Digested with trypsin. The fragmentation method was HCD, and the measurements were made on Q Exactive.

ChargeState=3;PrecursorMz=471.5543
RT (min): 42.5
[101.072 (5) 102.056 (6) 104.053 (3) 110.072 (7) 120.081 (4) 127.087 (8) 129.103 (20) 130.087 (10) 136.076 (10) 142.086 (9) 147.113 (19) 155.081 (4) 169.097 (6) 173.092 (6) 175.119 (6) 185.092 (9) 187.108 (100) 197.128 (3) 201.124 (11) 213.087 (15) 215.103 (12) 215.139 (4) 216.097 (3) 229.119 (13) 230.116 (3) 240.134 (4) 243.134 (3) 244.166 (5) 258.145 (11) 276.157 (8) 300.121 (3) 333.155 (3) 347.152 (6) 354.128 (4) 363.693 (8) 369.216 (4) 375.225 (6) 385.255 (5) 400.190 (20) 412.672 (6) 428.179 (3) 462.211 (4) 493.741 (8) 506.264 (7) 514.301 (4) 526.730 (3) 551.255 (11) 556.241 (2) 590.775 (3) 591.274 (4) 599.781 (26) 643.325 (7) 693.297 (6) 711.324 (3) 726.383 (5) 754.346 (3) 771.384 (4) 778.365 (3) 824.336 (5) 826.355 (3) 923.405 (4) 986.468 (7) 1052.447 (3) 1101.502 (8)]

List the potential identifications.
DVPDSQQHMVEK 99%

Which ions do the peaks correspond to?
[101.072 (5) [Imm-Q] 102.056 (6) [Imm-E] 104.053 (3) [Imm-M] 110.072 (7) [Imm-H] 120.081 (4) [unknown] 127.087 (8) [unknown] 129.103 (20) [y1-18] 130.087 (10) [y1-17] 136.076 (10) [unknown] 142.086 (9) [unknown] 147.113 (19) [y1] 155.081 (4) [unknown] 169.097 (6) [unknown] 173.092 (6) [unknown] 175.119 (6) [unknown] 185.092 (9) [internal PD-28] 187.108 (100) [a2] 197.128 (3) [internal VP] 201.124 (11) [internal VE-28] 213.087 (15) [internal PD] 215.103 (12) [b2] 215.139 (4) [unknown] 216.097 (3) [internal SQ] 229.119 (13) [internal VE] 230.116 (3) [unknown] 240.134 (4) [unknown] 243.134 (3) [unknown] 244.166 (5) [unknown] 258.145 (11) [y2-18] 276.157 (8) [y2] 300.121 (3) [internal PDS] 333.155 (3) [unknown] 347.152 (6) [unknown] 354.128 (4) [unknown] 363.693 (8) [unknown] 369.216 (4) [unknown] 375.225 (6) [y3] 385.255 (5) [unknown] 400.190 (20) [y10^3] 412.672 (6) [unknown] 428.179 (3) [internal PDSQ] 462.211 (4) [unknown] 493.741 (8) [y8^2] 506.264 (7) [y4] 514.301 (4) [unknown] 526.730 (3) [unknown] 551.255 (11) [y9^2] 556.241 (2) [internal PDSQQ] 590.775 (3) [y10-18^2] 591.274 (4) [y10-17^2] 599.781 (26) [y10^2] 643.325 (7) [y5] 693.297 (6) [internal PDSQQH] 711.324 (3) [unknown] 726.383 (5) [unknown] 754.346 (3) [unknown] 771.384 (4) [y6] 778.365 (3) [unknown] 824.336 (5) [unknown] 826.355 (3) [unknown] 923.405 (4) [unknown] 986.468 (7) [y8] 1052.447 (3) [unknown] 1101.502 (8) [y9]]